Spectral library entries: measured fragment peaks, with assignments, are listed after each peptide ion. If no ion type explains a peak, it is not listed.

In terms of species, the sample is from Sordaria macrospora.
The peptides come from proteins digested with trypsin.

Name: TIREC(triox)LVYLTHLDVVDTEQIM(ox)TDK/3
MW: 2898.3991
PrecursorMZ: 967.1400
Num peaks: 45
239.113 100 TH internal
262.139 76 y2
286.152 162 RE internal
352.199 108 LTH internal
363.189 127 y3
371.240 404 b3
437.145 120 REC(triox) internal
446.223 87 y4-64
467.225 80 THLD internal
472.289 118 a4
500.283 459 b4
510.222 250 y4
515.260 94 YLTH internal
550.230 280 IREC(triox) internal
623.305 142 y5
633.265 317 b5-18
651.275 355 b5
736.365 452 a6
746.349 444 b6-18
751.364 135 y6
764.361 567 b6
845.418 148 b7-18
863.436 189 b7
880.412 140 y7
917.461 128 y8-64
981.458 322 y8
1026.489 87 b8
1032.482 227 y9-64
1096.484 539 y9
1131.548 251 y10-64
1195.547 471 y10
1230.618 125 y11-64
1294.629 145 y11
1345.655 343 y12-64
1409.640 545 y12
1522.724 362 y13
1595.792 123 y14-64
1659.791 333 y14
1760.824 197 y15
1809.924 95 y16-64
1873.923 352 y16
1972.981 312 y17-64
2018.982 94 y17-18
2036.984 999 y17
2136.060 732 y18
Chance of being right: 90%

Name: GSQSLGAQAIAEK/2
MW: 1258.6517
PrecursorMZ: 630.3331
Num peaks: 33
101.071 401 imm Q
102.055 21 imm E
117.066 32 a2
127.050 54 b2-18
129.066 40 GA internal
129.102 130 y1-18
130.086 51 y1-17
145.061 56 b2
147.113 122 y1
173.128 26 SL-28 internal
198.088 90 SQ-18 internal
201.088 23 AE internal
201.124 22 SL internal
216.098 80 SQ internal
255.108 83 b3-18
257.124 43 GAQ internal
258.144 64 y2-18
273.118 44 b3
276.155 56 y2
328.161 145 GAQA internal
342.140 147 b4-18
347.192 268 y3
360.150 97 b4
455.224 68 b5-18
460.276 124 y4
531.313 154 y5
549.305 80 y11-18^2+
659.375 99 y6
730.409 121 y7
787.426 999 y8
900.512 291 y9
987.546 302 y10
1098.577 18 y11-17
Chance of being right: 99%